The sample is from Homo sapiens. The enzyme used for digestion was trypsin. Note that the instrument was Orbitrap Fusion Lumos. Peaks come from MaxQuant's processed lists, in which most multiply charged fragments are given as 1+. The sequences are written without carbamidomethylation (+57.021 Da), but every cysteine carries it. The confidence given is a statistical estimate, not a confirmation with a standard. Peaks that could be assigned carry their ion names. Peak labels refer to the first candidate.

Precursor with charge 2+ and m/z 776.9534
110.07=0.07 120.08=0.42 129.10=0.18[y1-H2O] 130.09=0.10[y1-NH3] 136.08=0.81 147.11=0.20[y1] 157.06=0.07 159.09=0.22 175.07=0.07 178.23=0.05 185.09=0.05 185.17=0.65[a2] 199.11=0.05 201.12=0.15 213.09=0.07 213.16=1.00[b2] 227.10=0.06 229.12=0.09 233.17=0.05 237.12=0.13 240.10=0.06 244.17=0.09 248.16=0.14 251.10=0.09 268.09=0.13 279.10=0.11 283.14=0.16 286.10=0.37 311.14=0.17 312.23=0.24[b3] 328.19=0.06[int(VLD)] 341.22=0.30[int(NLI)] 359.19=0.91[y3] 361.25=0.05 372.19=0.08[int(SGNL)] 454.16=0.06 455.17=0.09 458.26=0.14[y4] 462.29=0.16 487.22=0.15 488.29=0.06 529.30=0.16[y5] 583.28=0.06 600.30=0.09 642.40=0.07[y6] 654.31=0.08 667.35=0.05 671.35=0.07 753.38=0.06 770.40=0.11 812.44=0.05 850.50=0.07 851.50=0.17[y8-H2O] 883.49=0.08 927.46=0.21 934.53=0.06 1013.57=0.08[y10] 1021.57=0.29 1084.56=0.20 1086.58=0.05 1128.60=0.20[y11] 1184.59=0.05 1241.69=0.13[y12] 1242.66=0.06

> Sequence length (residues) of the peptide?
It has 15 residues.

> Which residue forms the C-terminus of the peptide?
K, lysine.

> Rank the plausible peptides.
1. VLVLDSGNLIAVPDK - 0.99

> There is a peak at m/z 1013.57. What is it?
The ion y10 accounts for m/z 1013.57: the last 10 residues (SGNLIAVPDK), charge 1+.

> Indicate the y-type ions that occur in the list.
y1, y3, y4, y5, y6, y10, y11 and y12.

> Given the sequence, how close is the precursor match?
Using the theoretical m/z of 776.9509, one obtains an error of +3.2 ppm.